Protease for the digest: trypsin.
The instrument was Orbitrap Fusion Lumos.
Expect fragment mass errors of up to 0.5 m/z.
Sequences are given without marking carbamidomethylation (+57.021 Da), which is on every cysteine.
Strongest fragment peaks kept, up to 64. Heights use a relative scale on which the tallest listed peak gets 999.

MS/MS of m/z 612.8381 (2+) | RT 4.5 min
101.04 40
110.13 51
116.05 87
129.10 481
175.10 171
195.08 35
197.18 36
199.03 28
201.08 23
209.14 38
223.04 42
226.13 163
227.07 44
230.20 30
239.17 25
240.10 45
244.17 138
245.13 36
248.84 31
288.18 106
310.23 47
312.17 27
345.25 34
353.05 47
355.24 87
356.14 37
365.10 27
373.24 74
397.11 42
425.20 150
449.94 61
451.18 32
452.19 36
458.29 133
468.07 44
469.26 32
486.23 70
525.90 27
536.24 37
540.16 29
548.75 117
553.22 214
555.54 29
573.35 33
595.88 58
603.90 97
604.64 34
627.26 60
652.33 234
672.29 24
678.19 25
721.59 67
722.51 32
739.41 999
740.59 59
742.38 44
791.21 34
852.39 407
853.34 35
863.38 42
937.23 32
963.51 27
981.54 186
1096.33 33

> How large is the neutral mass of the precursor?
The value is 1223.662 Da, the product of (m/z − 1.00728) and 2.

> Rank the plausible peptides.
  KDEISVQHIR (0.99)

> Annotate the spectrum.
* 101.04 = a1
* 110.13 = imm(H)
* 175.10 = y1
* 226.13 = b2-H2O
* 244.17 = b2
* 288.18 = y2
* 345.25 = a3
* 355.24 = b3-H2O
* 373.24 = b3
* 425.20 = y3
* 458.29 = a4
* 486.23 = b4
* 536.24 = y4-NH3
* 548.75 = y9²⁺
* 553.22 = y4
* 573.35 = b5
* 603.90 = p-H2O²⁺
* 652.33 = y5
* 672.29 = b6
* 739.41 = y6
* 740.59 = y6 M+1
* 852.39 = y7
* 853.34 = y7 M+1
* 963.51 = y8-H2O
* 981.54 = y8

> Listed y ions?
y1, y2, y3, y4, y5, y6, y7, y8 and y9.